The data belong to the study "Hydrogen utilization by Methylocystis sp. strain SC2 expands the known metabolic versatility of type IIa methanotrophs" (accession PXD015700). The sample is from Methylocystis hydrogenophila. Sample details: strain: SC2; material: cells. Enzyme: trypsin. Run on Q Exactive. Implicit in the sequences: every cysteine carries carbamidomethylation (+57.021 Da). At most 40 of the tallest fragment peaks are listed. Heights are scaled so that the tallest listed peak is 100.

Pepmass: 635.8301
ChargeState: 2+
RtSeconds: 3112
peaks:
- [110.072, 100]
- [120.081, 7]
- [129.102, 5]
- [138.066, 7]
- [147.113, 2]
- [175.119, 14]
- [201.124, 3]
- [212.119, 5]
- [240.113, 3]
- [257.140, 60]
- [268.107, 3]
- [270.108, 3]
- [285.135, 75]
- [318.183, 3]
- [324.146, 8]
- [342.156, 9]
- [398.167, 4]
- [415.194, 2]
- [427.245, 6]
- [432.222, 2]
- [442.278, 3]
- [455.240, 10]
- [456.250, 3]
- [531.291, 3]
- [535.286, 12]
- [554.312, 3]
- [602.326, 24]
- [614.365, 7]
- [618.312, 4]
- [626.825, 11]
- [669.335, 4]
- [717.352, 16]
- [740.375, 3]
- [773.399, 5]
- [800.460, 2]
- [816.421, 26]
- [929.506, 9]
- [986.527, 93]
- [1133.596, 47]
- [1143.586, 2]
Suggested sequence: HFGIVDAVQER
Estimated confidence: almost certain
Mods: none | Elemental formula: C56H87N17O17 | Calculated mass: 1269.6466 Da | Mass error: -0.7 ppm | Cleavages seen: 9 of 10 | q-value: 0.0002 | Protein match: ATP-dependent Clp protease proteolytic subunit (clpP, A0A3G8M4R0) | Location: 191-201 | Observed mass: 1269.646 Da | Residues whose order the peaks leave open: Q9-E10
Peak assignments: 110.072 [immonium H], 120.081 [immonium F], 175.119 [y1+], 257.140 [a2+], 285.135 [b2+], 318.183 [internal-FGI], 324.146 [b3-H2O+], 342.156 [b3+], 415.194 [y3-NH3+], 427.245 [a4+], 432.222 [y3+], 455.240 [b4+], 456.250 [y8-H2O++], 531.291 [y4+], 554.312 [b5+], 602.326 [y5+], 626.825 [p-H2O++], 669.335 [b6+], 717.352 [y6+], 740.375 [b7+], 816.421 [y7+], 929.506 [y8+], 986.527 [y9+], 1133.596 [y10+]